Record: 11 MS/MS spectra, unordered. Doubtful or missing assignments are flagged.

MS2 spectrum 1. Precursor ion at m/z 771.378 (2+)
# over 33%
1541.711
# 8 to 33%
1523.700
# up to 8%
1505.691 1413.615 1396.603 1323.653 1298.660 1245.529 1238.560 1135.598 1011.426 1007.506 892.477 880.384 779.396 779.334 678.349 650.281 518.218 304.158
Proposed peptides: {"NEYKDLTYDVGPK": "90%"}
Modifications: none
Monoisotopic mass: 1540.7409 Da
Backbone bonds with an ion: 6 of 12
Peak assignments:
518.218,b4-NH3+
650.281,b5+
678.349,y6+
779.396,y7+
892.477,y8+
1007.506,y9+
1135.598,y10+
1298.660,y11+

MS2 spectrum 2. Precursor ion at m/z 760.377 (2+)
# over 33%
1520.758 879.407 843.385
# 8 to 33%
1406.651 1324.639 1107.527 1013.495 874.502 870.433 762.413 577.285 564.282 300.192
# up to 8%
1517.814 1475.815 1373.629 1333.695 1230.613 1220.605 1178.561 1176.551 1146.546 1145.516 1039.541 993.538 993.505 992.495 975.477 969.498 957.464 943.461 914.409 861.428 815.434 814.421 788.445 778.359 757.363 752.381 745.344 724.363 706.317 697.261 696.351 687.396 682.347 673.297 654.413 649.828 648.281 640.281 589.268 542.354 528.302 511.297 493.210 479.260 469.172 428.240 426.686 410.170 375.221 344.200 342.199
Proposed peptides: {"(+26.02)-LGFYGLHESDLDK": "50%", "something else": "50%"}
Peak assignments:
344.200,b3+
375.221,y3+
564.282,b5+
577.285,y5+
706.317,y6+
814.421,b7+
843.385,y7+
943.461,b8+
1013.495,y9+
1145.516,b10+
1176.551,y10+
1373.629,b12+

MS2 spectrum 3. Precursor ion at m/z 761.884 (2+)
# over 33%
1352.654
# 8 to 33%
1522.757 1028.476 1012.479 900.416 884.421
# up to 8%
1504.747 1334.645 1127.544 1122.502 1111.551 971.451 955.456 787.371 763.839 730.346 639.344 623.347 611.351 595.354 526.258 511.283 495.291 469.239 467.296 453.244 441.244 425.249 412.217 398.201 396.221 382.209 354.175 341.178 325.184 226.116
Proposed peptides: {"GIPGAVGAP(+15.99)GPAGASGDR": "35%", "something else": "65%"}
Peak assignments:
226.116,internal PGA
325.184,b4+
341.178,internal VGAP(+15.99)
382.209,internal PGAVG
396.221,b5+
453.244,internal PGAVGA
467.296,a6+
495.291,b6+
595.354,a8+
623.347,b8+
730.346,y8+
787.371,y9+
900.416,y10+
971.451,y11+
1028.476,y12+
1127.544,y13+
1334.645,y16-H2O+
1352.654,y16+
1522.757,parent+

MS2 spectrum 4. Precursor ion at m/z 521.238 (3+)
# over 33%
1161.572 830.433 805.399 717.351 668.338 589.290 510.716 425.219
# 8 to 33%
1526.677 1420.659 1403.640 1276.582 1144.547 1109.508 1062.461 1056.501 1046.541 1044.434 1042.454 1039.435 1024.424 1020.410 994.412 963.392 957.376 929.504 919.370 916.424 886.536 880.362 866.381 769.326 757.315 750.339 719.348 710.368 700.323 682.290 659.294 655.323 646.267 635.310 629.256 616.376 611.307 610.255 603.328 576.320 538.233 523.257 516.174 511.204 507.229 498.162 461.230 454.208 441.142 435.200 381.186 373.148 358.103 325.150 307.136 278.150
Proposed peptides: {"GET(-18.01)MDLQHGSVFMK": "50%", "GE(-18.01)TMDLQHGSVFMK": "35%", "something else": "15%"}
Peak assignments (best match):
278.150,y2+
381.186,internal HGSV
425.219,y3+
498.162,b5-H2O+
510.716,b10-H2O++
511.204,b10-NH3++
516.174,b5+
629.256,b6+
668.338,y6+
757.315,b7+
805.399,y7+
916.424,y8-NH3+
1020.410,b10-H2O+
1046.541,y9+
1144.547,y10-NH3+
1161.572,y10+

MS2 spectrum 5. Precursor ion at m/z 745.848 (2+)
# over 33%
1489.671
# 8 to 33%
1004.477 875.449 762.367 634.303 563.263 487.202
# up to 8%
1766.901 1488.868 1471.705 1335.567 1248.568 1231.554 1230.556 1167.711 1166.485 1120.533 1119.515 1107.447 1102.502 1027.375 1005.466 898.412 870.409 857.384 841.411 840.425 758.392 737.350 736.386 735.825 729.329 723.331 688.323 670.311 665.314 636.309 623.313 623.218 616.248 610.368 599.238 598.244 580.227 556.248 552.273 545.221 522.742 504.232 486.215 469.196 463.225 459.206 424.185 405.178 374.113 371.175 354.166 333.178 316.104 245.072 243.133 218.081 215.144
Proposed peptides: {"ELEDELQATEDAK": "99%"}
Modifications: none
Monoisotopic mass: 1489.6784 Da
Backbone bonds with an ion: 8 of 12
Peak assignments:
243.133,b2+
333.178,y3+
354.166,b3-H2O+
459.206,a4+
469.196,b4-H2O+
486.215,internal DELQ
487.202,b4+
563.263,y5+
598.244,b5-H2O+
616.248,b5+
634.303,y6+
729.329,b6+
762.367,y7+
857.384,b7+
875.449,y8+
1004.477,y9+
1102.502,y10-NH3+
1119.515,y10+
1230.556,y11-H2O+
1231.554,y11-NH3+
1248.568,y11+

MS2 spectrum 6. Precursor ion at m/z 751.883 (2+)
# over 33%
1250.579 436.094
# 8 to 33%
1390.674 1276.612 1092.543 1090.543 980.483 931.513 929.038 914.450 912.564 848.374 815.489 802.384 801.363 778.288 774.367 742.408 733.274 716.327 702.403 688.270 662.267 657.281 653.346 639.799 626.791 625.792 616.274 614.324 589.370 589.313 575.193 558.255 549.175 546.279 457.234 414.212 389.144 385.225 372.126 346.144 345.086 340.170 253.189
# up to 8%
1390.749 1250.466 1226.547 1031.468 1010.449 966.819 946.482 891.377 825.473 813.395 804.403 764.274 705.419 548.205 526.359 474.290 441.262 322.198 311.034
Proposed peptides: {"(+26.02)-LIC(+57.02)C(+57.02)DILDVLDK": "80%", "something else": "20%"}
Peak assignments:
253.189,b2+
385.225,a3+
436.094,internal C(+57.02)C(+57.02)D
474.290,y4+
589.313,y5+
625.792,y10++
688.270,b5+
702.403,y6+
801.363,b6+
815.489,y7+
914.450,b7+
1090.543,y9+
1250.579,y10+

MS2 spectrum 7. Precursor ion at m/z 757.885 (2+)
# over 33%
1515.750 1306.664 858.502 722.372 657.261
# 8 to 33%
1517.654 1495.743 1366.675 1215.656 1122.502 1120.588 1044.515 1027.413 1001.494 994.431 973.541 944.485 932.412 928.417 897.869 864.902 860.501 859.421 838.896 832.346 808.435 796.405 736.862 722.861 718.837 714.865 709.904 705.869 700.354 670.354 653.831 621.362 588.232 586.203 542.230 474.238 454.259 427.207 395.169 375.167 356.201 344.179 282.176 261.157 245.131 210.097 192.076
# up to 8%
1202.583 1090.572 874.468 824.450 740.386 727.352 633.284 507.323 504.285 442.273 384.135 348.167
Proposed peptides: {"AHN(+0.98)AFDPSSVLLSR": "60%", "something else": "40%"}
Peak assignments:
395.169,b4+
542.230,b5+
653.831,y12++
657.261,b6+
722.372,y13++
858.502,y8+
973.541,y9+
1120.588,y10+
1122.502,b11-H2O+
1306.664,y12+

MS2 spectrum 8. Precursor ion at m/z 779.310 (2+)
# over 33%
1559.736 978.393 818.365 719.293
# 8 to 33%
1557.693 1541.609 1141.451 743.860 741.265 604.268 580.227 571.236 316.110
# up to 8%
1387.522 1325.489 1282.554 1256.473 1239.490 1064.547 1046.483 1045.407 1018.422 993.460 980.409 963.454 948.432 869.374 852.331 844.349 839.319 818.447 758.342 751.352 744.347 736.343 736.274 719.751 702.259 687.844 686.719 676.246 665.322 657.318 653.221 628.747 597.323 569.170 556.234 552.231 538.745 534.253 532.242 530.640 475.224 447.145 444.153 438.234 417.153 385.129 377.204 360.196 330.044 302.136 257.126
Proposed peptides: {"TAEDYC(+57.02)VDEN(+0.98)GQR": "98%"}
Modifications: carbamidomethylation on C6 and deamidation on N10
Monoisotopic mass: 1556.6049 Da
Backbone bonds with an ion: 8 of 12
Peak assignments:
302.136,b3+
360.196,y3+
475.224,y4+
552.231,a5+
571.236,y9++
580.227,b5+
604.268,y5+
628.747,y10++
702.259,y6-NH3+
719.293,y6+
818.365,y7+
839.319,b7+
978.393,y8+
1141.451,y9+
1256.473,y10+

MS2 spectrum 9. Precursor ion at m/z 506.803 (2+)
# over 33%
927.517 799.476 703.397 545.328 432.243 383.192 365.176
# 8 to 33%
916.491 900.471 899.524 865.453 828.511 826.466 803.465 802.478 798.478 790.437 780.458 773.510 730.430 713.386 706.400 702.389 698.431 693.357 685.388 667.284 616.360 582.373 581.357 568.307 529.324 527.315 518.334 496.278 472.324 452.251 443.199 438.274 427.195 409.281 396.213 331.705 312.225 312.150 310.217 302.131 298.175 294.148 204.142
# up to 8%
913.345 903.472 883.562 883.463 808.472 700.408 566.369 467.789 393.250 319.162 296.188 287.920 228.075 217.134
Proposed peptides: {"LTLS(-18.01)ALIDGK": "75%", "LT(-18.01)LSALLDGK": "5%", "something else": "20%"}
Peak assignments (best match):
302.131,y3-NH3+
310.217,b3-H2O+
319.162,y3+
432.243,y4+
527.315,y5-H2O+
545.328,y5+
581.357,b6+
616.360,y6+
685.388,y7+
780.458,y8-H2O+
798.478,y8+
899.524,y9+

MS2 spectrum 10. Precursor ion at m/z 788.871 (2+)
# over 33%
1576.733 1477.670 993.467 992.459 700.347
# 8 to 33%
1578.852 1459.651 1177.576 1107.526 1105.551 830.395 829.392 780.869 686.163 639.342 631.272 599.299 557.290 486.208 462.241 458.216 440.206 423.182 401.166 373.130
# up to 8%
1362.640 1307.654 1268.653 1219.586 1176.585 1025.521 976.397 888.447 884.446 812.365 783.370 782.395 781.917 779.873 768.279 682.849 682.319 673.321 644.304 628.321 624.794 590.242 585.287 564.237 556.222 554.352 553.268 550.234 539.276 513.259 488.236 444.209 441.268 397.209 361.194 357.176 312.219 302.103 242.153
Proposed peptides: {"VN(+0.98)GEAIYETHTWR": "95%"}
Modifications: deamidation on N2
Monoisotopic mass: 1575.7318 Da
Backbone bonds with an ion: 10 of 12
Peak assignments:
361.194,y2+
401.166,b4+
462.241,y3+
553.268,y8++
557.290,a6+
585.287,b6+
599.299,y4+
644.304,y10-H2O++
673.321,y11-NH3++
700.347,y5+
779.873,parent-H2O++
812.365,y6-NH3+
829.392,y6+
992.459,y7+
1105.551,y8+
1176.585,y9+
1362.640,y11+
1459.651,y12-H2O+
1477.670,y12+
1576.733,parent+

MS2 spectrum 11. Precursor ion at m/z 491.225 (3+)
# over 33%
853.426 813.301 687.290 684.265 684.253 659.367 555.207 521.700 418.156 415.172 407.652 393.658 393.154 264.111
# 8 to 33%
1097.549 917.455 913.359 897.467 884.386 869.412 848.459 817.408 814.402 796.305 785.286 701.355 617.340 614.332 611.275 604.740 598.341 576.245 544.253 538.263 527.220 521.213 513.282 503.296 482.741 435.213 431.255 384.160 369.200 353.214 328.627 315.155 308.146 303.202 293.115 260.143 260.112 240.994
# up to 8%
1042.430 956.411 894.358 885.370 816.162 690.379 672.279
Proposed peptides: unknown

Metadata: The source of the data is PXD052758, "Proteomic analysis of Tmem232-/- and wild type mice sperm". The analysed material came from Mus musculus. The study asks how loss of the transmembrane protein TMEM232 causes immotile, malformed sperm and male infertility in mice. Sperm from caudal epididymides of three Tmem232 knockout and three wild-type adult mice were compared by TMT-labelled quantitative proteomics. Cleavage enzyme: trypsin. For these measurements the instrument was timsTOF Pro. Where isotope peaks gave a fragment's charge, it was converted to its singly charged m/z.